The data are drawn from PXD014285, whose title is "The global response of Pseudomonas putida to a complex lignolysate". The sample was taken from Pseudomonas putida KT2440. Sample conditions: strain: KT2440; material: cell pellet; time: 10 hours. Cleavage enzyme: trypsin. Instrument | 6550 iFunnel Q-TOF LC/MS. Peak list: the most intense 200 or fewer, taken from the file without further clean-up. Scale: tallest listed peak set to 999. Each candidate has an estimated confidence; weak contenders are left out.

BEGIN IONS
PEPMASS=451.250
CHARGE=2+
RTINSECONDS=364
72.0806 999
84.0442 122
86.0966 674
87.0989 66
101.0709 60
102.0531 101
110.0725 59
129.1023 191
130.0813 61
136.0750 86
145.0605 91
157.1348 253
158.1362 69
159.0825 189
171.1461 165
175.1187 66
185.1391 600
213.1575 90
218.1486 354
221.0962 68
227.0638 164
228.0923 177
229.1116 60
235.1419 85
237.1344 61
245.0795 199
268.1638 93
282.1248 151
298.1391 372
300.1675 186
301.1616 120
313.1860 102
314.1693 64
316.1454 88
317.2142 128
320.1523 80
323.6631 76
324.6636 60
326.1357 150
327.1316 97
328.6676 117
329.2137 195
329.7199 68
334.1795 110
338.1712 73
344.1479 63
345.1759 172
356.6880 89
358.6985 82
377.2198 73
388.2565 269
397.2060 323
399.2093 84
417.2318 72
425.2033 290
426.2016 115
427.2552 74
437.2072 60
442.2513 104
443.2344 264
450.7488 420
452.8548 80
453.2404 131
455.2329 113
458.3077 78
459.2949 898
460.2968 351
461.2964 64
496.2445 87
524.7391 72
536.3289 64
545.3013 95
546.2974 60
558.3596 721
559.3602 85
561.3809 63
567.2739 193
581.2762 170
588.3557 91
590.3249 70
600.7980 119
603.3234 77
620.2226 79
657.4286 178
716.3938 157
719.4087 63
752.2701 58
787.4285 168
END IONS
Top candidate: EDVVAAVAK, confident, 99%
Calculated monoisotopic mass: 900.4916 Da | Precursor neutral mass: 900.485 Da
Fragment ions:
72.0806  imm(V)
84.0442  imm(E-H2O)
102.0531  a1
129.1023  y1-H2O
218.1486  y2
227.0638  b2-H2O
245.0795  b2
313.1860  int AAVA
314.1693  int DVV
316.1454  a3
317.2142  y3
326.1357  b3-H2O
329.2137  y7++
344.1479  b3
388.2565  y4
425.2033  b4-H2O
442.2513  p-H2O++
459.2949  y5
460.2968  y5 M+1
461.2964  y5 M+2
496.2445  b5-H2O
558.3596  y6
559.3602  y6 M+1
567.2739  b6-H2O
657.4286  y7